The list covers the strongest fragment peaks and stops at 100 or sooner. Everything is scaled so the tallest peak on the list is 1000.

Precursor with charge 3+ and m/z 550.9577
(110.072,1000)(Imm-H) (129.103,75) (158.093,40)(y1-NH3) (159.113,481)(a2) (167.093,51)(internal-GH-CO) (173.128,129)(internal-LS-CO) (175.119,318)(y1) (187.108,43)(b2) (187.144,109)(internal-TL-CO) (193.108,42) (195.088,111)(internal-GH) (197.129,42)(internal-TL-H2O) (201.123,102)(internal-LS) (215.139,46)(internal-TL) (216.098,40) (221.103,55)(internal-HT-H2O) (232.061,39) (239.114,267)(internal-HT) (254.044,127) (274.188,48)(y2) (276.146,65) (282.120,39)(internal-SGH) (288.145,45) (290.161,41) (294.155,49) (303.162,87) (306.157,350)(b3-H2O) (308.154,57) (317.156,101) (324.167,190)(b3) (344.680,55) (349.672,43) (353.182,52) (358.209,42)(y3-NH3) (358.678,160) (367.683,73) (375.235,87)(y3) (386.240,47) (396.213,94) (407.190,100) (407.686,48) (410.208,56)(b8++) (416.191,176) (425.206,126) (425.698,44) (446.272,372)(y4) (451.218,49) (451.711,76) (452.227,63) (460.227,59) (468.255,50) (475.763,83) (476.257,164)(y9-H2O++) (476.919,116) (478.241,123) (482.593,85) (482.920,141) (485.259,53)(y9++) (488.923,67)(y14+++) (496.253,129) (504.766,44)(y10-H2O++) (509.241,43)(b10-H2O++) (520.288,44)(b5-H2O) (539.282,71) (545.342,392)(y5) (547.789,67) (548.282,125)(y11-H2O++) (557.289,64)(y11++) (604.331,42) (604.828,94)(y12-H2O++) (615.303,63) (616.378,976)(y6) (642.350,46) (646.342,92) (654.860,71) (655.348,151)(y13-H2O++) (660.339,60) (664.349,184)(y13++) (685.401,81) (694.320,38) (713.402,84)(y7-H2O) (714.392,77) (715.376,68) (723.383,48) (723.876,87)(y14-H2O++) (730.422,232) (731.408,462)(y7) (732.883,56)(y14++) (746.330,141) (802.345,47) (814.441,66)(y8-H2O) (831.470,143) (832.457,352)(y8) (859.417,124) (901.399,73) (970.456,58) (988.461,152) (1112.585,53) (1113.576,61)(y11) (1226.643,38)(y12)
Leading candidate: SVHTLSGHTN(deam)AVATVR (0.99)
Elemental formula: C69H115N23O24; Precursor error: +1.7 ppm; Matched intensity: 62%; Source protein: Pleiotropic regulator 1 (PLRG1, O43660); Neutral mass: 1649.851 Da; Residues the ladder does not order: S1-V2, S6-G7

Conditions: The sample was obtained from Homo sapiens. How were the ions fragmented? By HCD.